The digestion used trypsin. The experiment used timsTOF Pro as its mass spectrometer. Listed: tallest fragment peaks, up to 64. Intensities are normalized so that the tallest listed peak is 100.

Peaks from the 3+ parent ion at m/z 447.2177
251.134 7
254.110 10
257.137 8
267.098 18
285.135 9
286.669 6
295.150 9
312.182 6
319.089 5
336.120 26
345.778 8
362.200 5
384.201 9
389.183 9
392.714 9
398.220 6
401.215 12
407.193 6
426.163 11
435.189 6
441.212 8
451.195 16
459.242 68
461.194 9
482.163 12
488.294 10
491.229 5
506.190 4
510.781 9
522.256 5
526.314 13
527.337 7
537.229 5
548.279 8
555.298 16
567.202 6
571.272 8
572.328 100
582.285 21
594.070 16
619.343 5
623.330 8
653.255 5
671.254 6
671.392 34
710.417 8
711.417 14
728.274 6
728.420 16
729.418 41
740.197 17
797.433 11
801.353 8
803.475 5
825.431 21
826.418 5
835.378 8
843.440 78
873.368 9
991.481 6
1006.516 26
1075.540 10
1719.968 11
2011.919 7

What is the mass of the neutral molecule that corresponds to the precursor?
1338.631 Da, the result of (m/z minus 1.00728) times 3.

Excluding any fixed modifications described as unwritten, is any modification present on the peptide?
No, none to report.

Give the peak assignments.
y2+ +HR = 312.18, y3+ +F = 459.24, y4+ +I = 572.33, y4++ = 286.67, y5+ +V = 671.39, y6+ +G = 728.42, y7+ +D = 843.44, y8+ +Y = 1006.52, y2-NH3+ = 295.15, y4-NH3+ = 555.30, y7-H2O+ = 825.43, y7-NH3+ = 826.42, parent-H2O+++ = 441.21, int. FH-CO = 257.14, int. FH = 285.14, int. YDG = 336.12, int. IFH = 398.22, int. FYD = 426.16, int. YDGV = 435.19

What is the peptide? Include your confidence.
EGFYDGVIFHR
Assignment confidence: 99%

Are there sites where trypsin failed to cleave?
Missed sites: 0.

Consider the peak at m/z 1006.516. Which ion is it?
The ion observed at m/z 1006.516 is y8+. It represents the last 8 residues (YDGVIFHR), charge 1+.